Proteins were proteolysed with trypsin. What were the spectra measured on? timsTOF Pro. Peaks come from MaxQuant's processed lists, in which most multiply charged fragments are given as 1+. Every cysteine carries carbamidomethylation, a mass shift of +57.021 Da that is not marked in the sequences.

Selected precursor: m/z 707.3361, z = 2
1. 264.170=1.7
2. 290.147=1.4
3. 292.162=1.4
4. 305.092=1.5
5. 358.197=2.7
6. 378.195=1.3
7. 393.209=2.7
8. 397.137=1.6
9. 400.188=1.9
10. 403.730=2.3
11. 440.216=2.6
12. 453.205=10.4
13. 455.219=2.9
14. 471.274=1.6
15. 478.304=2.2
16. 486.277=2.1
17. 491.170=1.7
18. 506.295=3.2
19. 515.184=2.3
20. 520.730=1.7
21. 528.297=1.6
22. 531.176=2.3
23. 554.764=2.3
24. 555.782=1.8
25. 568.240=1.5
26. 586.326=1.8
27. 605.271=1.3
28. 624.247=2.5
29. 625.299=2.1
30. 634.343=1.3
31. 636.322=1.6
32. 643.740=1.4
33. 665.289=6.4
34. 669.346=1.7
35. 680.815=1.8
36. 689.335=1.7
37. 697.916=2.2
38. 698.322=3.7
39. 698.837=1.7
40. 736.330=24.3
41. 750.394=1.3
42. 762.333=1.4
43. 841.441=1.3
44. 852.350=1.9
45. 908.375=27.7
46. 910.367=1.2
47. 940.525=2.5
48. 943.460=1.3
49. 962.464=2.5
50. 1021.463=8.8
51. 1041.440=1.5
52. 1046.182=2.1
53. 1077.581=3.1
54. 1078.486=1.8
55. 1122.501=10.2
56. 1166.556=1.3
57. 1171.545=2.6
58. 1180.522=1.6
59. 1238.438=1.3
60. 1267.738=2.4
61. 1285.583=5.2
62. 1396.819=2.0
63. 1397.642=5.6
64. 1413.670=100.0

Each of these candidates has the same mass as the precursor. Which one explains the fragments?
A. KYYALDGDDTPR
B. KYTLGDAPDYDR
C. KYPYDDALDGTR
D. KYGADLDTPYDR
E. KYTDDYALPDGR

B

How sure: firm
Peaks accounted for:
290.147,y2+
453.205,y3+
568.240,y4+
665.289,y5+
736.330,y6+
908.375,y8+
1021.463,y9+
1122.501,y10+
1285.583,y11+
292.162,b2+
393.209,b3+
506.295,b4+
943.460,b9-H2O+
264.170,a2+
478.304,a4+
698.322,precursor-H2O++
1413.670,precursor+